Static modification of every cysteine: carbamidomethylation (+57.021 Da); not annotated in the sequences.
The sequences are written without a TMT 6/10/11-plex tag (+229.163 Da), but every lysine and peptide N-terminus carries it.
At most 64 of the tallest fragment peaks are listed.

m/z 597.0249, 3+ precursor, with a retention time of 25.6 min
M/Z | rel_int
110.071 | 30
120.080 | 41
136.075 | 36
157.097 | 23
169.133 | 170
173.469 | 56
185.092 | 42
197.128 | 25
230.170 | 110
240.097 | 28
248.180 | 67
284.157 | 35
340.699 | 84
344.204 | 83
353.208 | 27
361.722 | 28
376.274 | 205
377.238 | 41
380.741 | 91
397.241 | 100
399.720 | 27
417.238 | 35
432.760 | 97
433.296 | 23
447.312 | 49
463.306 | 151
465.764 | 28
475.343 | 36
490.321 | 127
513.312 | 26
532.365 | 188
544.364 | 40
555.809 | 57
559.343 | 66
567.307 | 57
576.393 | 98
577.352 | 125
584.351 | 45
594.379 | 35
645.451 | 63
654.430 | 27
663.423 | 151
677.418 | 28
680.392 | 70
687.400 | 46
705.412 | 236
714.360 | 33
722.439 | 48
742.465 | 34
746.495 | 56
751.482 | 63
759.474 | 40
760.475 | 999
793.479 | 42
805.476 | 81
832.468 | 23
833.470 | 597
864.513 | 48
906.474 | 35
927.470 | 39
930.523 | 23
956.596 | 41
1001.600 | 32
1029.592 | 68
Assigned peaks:
| m/z | ion |
|---|---|
| 376.274 | y1 +K |
| 463.306 | y2 +S |
| 576.393 | y3 +L |
| 663.423 | y4 +S |
| 760.475 | y5 +P |
| 380.741 | y5²⁺ |
| 956.596 | y7 +PV |
| 377.238 | b1 +F |
| 490.321 | b2 +L |
| 577.352 | b3 +S |
| 705.412 | b4 +Q |
| 833.470 | b5 +Q |
| 930.523 | b6 +P |
| 1029.592 | b7 +V |
| 742.465 | y5-H2O |
| 559.343 | b3-H2O |
| 687.400 | b4-H2O |
| 677.418 | a4 |
| 805.476 | a5 |
| 1001.600 | a7 |
| 157.097 | int PS-CO |
| 169.133 | int PV-CO |
| 185.092 | int PS |
| 197.128 | int PV |
| 397.241 | int VPSL |
| 120.080 | F immonium |
| 230.170 | cleaved tag |
ID: FLSQQPVPSLSK
Reliability: 0.99
Also possible: none
Mods: only the fixed ones; Precursor error: -1.3 ppm; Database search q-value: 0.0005; Protein match: Signal recognition particle subunit SRP72 (CTHT_0028810, G0S7U1); Protein positions: 336-347; Measured neutral mass: 1788.053 Da

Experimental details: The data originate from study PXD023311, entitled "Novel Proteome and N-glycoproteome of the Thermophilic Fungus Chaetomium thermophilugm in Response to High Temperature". The sample comes from Thermochaetoides thermophila. Sample details: strain: CGMCC 3.17990; material: mycelium; medium: CCM medium; time: 3 days growth; temperature: 30, 50 and 55 °C mixed in one TMT set; fraction: 11. The proteins were cleaved with trypsin. Acquisition: HCD on Q Exactive Plus.